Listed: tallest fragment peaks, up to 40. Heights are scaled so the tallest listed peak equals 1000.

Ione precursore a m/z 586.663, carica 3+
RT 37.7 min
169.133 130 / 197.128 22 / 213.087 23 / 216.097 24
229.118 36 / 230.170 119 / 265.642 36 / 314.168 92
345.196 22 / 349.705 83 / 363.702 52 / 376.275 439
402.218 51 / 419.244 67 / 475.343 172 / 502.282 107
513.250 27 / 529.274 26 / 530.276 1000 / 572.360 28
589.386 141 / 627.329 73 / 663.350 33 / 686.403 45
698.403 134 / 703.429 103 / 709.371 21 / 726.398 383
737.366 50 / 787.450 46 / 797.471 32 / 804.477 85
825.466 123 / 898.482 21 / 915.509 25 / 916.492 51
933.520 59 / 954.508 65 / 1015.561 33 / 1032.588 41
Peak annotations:
  530.276 b3
  376.275 y1
  726.398 b5
  475.343 y2
  589.386 y3
  698.403 a5
  169.133 internal PV-28
  825.466 b6
  230.170 cleaved tag
  502.282 a3
  703.429 y4
  804.477 y5
  627.329 b4
  954.508 b7
  933.520 y6
  402.218 b2
  916.492 y6-17
  787.450 y5-17
  686.403 y4-17
  1032.588 y7
  229.118 internal VE
  1015.561 y7-17
  797.471 a6
  572.360 y3-17
  513.250 b3-17
  915.509 y6-18
  216.097 internal TN
  345.196 b1
  197.128 internal PV
  709.371 b5-17
Suggested sequence: [+229.1629]-DGQPVVETNNVK[+229.1629]
Assignment confidence: 0.99
Other possibilities: none found
Intensity explained: 88%
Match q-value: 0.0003
Taxon: Drosophila melanogaster
Measured neutral mass: 1756.967 Da
Residues the ladder does not order: none

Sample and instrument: Sample species: Drosophila melanogaster. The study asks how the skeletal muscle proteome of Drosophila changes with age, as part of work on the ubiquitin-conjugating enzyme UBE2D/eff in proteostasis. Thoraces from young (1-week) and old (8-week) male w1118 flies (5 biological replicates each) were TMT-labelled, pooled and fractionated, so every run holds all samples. Recorded for this sample: run type: fraction series; strain: w1118; material: thorax (skeletal muscle), male; mixed conditions: age 1 week and 8 weeks; fraction: 4. For digestion, trypsin was used. Mass spectrometer Orbitrap Fusion, fragmentation HCD.